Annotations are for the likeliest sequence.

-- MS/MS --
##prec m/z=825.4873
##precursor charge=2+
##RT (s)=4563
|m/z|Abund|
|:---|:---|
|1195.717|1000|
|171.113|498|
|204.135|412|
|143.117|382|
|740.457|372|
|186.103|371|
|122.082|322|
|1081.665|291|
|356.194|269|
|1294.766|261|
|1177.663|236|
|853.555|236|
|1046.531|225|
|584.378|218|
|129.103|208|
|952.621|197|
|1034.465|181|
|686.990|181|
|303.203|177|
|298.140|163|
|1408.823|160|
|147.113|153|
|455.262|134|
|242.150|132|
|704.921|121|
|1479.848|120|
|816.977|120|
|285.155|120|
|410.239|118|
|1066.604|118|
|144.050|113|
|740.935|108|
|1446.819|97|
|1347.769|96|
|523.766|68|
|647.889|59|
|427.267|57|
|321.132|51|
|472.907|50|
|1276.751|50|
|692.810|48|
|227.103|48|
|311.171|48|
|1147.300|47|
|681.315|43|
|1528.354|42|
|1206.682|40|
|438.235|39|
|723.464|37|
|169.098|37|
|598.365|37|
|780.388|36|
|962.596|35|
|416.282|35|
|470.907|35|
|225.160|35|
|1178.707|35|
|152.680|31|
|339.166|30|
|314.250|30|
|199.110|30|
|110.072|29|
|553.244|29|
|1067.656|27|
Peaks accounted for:
- y1 +K, 147.11
- y2 +G, 204.14
- y3 +V, 303.20
- y4 +L, 416.28
- y6 +PA, 584.38
- y8 +IR, 853.56
- y9 +V, 952.62
- y10 +E, 1081.67
- y11 +N, 1195.72
- y11++, 598.37
- y12 +V, 1294.77
- y12++, 647.89
- y13 +N, 1408.82
- y13++, 704.92
- y14 +A, 1479.85
- b2 +AV, 171.11
- b3 +A, 242.15
- b4 +N, 356.19
- b5 +V, 455.26
- b10, 1066.60
- b13 +PAL, 1347.77
- b14 +V, 1446.82
- y1-H2O, 129.10
- y7-NH3, 723.46
- y11-NH3, 1178.71
- y12-H2O, 1276.75
- b4-NH3, 339.17
- b5-NH3, 438.24
- b7-NH3, 681.32
- b8-NH3, 780.39
- a2, 143.12
- a5, 427.27
- prec-NH3++, 816.98
- int PA, 169.10
- int VAN, 285.16
Top hit: AVANVNEVIRPALVGK, 0.99
Modified residues: none | Formula: C73H128N22O21 | Theoretical neutral mass: 1648.9624 Da | Precursor error: -1.4 ppm | Matched intensity: 66% | Cleavages seen: 12 of 15 | Measured neutral mass: 1648.960 Da

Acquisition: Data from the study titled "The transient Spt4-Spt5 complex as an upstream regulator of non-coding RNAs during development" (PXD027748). The sample was obtained from Paramecium tetraurelia. The sample: material: whole-cell extract; time: beginning of sexual cycle (meiosis); medium: WGP medium, then starved; extract: anti-FLAG immunoprecipitate. Proteolysis: trypsin. Acquisition instrument: Q Exactive.